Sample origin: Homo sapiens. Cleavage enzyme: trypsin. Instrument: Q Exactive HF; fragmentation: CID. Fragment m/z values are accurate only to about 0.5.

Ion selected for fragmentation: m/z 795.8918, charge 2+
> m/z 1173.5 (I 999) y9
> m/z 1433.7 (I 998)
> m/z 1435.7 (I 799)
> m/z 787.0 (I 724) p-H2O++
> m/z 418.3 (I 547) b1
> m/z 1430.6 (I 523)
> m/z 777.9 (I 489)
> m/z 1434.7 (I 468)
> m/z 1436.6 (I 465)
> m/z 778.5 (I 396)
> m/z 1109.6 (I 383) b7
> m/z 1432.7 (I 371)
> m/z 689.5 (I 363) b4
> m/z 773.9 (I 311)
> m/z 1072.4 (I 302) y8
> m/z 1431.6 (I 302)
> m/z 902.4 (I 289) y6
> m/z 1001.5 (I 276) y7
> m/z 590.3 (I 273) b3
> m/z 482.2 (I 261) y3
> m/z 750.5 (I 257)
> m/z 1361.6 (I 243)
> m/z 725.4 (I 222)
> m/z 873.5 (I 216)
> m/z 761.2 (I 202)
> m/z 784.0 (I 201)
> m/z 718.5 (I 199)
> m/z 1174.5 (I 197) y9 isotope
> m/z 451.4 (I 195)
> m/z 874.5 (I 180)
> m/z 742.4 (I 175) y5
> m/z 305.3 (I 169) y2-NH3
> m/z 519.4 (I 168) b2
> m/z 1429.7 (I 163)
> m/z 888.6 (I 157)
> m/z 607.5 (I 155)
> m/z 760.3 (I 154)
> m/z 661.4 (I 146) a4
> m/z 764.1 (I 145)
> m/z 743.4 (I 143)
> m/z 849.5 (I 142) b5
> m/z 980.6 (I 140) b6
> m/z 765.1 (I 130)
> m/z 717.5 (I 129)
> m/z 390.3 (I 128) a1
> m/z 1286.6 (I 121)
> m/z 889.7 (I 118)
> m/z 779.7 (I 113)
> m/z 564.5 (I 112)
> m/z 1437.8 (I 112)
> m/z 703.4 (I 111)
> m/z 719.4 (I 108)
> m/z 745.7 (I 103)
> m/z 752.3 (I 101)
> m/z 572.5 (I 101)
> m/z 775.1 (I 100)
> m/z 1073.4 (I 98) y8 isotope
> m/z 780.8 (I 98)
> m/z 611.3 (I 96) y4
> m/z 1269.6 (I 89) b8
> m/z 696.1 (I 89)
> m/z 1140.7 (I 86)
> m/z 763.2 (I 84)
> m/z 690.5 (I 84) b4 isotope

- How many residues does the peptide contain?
  10 residues in total.

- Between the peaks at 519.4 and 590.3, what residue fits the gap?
  The peaks are 70.9 apart, matching alanine (A) with residue mass 71.0.

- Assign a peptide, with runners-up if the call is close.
  (+304.21)-LTAVC(+57.02)MEC(+57.02)FR, high

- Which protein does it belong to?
  Thymidine kinase, cytosolic (TK1, P04183), residues 149 to 158.